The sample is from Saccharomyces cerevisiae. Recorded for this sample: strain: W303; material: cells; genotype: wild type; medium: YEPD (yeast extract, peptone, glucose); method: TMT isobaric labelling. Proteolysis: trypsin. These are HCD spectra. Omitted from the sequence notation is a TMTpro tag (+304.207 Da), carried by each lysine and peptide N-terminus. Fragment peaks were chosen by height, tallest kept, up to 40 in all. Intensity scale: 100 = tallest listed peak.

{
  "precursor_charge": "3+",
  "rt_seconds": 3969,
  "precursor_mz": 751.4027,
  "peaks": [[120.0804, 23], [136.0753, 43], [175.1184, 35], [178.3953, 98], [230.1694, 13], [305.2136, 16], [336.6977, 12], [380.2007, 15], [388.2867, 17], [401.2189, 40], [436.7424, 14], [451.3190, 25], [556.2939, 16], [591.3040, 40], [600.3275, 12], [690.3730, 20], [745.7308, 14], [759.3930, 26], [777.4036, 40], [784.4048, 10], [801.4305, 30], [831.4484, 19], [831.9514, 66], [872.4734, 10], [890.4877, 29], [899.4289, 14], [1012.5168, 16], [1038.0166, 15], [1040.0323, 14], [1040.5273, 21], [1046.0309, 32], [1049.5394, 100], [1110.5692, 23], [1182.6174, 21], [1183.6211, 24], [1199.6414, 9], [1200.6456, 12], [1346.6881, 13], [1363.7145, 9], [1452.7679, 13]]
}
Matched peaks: 175.1184 = y1 +R | 336.6977 = y6^2 | 801.4305 = y7 +E | 401.2189 = y7^2 | 1199.6414 = y11 | 600.3275 = y11^2 | 831.4484 = y15^2 | 591.3040 = b3 +NGD | 690.3730 = b4 +V | 777.4036 = b5 +S | 890.4877 = b6 +L | 1110.5692 = b8 +YG | 556.2939 = y5-NH3 | 784.4048 = y7-NH3 | 899.4289 = y8-NH3 | 1012.5168 = y9-NH3 | 1182.6174 = y11-NH3 | 759.3930 = b5-H2O | 872.4734 = b6-H2O | 745.7308 = precursor-NH3^3 | 136.0753 = Y immonium | 305.2136 = whole tag | 1183.6211 = y11-NH3 iso1 | 1200.6456 = y11 iso1
Suggested sequence: NGDVSLYGLLDEVANGRR
Assignment confidence: secure, 99%
Formula: C90[13C]7H159N27[15N]2O32
Theoretical neutral mass: 2251.1881 Da
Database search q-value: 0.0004
Organism: Saccharomyces cerevisiae
Measured neutral mass: 2251.186 Da
Residues the ladder does not order: N1-D3, L9-D11, V13-R17